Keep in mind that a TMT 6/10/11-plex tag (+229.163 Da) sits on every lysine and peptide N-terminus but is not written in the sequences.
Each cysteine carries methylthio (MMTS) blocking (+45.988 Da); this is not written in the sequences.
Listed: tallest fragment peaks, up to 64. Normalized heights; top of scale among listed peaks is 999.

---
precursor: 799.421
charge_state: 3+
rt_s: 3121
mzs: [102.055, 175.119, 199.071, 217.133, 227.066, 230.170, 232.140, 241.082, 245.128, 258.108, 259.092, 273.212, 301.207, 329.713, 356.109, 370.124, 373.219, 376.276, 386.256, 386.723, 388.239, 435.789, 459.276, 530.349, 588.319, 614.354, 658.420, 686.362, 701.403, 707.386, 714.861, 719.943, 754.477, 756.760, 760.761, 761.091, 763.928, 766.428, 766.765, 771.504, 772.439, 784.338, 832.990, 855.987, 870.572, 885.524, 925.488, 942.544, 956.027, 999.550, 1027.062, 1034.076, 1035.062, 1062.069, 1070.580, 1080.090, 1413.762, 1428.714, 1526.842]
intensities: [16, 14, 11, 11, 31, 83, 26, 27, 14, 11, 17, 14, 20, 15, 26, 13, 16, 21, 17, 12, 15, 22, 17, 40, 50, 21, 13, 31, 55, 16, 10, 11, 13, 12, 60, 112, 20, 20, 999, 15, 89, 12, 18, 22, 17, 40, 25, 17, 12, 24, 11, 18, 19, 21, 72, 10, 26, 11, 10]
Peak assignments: 175.12 y1 +R; 232.14 y2 +G; 301.21 b1 +A; 388.24 b2 +S; 459.28 b3 +A; 588.32 b4 +E; 701.40 b5 +L; 772.44 b6 +A; 885.52 b7 +L; 942.54 b8 +G; 1428.71 b12; 658.42 y4-98; 329.71 y4-98^2; 771.50 y5-98; 386.26 y5-98^2; 870.57 y6-98; 435.79 y6-98^2; 614.35 y9-98^2; 1413.76 y11-98; 707.39 y11-98^2; 1526.84 y12-98; 763.93 y12-98^2; 855.99 y14-98^2; 956.03 y16-98^2; 1034.08 b16-98^2; 273.21 a1; 766.77 prec-98^3; 102.06 imm(E); 230.17 whole tag
Proposed peptide: ASAELALGENNEVLKS[Phospho]GR (99%)
Elemental formula: C93[13C]8H173N26[15N]2O36P
Calculated monoisotopic mass: 2395.2514 Da
Explained intensity: 70%
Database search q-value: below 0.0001
Taxon: Mus musculus
Residues the ladder does not order: E9-E12, V13-S16

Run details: Biological source: Mus musculus. Recorded for this sample: strain: C57BL/6J; material: quadriceps muscle; extract: TiO2 phosphopeptide enrichment (acetyl-lysine flow-through); sex: female; mixed groups: young, aged, aged + Corylin, pooled reference. Digestion of the proteins employed trypsin. The instrument in this experiment was Orbitrap Fusion Lumos.